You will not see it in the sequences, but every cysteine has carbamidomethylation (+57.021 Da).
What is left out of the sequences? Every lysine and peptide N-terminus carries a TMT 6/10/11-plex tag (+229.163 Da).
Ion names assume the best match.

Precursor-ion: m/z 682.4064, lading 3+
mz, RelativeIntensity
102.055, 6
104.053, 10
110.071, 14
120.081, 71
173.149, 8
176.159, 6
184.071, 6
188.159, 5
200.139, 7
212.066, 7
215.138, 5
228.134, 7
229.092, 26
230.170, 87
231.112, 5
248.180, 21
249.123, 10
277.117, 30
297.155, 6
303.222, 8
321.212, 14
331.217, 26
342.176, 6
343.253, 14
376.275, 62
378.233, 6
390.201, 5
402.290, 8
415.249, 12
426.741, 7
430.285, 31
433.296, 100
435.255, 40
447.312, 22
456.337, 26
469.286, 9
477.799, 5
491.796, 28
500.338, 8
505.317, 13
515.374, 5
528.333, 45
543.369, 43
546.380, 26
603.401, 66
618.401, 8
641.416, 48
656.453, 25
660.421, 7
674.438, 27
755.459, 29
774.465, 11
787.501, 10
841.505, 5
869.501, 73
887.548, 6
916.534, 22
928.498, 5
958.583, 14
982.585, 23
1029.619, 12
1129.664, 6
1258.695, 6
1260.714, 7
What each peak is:
m/z 433.296: y2
m/z 230.170: whole tag
m/z 869.501: b6
m/z 120.081: immonium F
m/z 603.401: y4
m/z 376.275: y1
m/z 641.416: b4
m/z 528.333: b3
m/z 277.117: internal FE
m/z 755.459: b5
m/z 674.438: y5
m/z 546.380: y3
m/z 229.092: internal NN
m/z 982.585: b7
m/z 415.249: b2
m/z 249.123: internal FE-28
m/z 500.338: a3
m/z 228.134: internal NL
m/z 200.139: internal NL-28
m/z 342.176: internal INN
m/z 102.055: immonium E
m/z 1258.695: b9
m/z 390.201: internal IFE
m/z 841.505: a6
Leading candidate: ANLINNIFELAGLGK - confident, 99%
Modifications: only the fixed ones | Molecular formula: C88[13C]8H159N21[15N]2O25 | Intensity explained: 60% | Bond coverage: 12 of 14 | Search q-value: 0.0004 | From protein: Leucyl-cystinyl aminopeptidase (Lnpep, Q8C129) | Species: Mus musculus | Observed mass: 2044.197 Da

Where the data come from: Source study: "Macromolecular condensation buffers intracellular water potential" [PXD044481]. This sample is of Mus musculus origin. Conditions of this sample: material: primary lung fibroblasts; tmt channels: control, hypoosmotic, hyperosmotic, low temperature, high temperature (duplicates) mixed in one run. Proteolysis: trypsin. Run on Q Exactive, fragmented with HCD.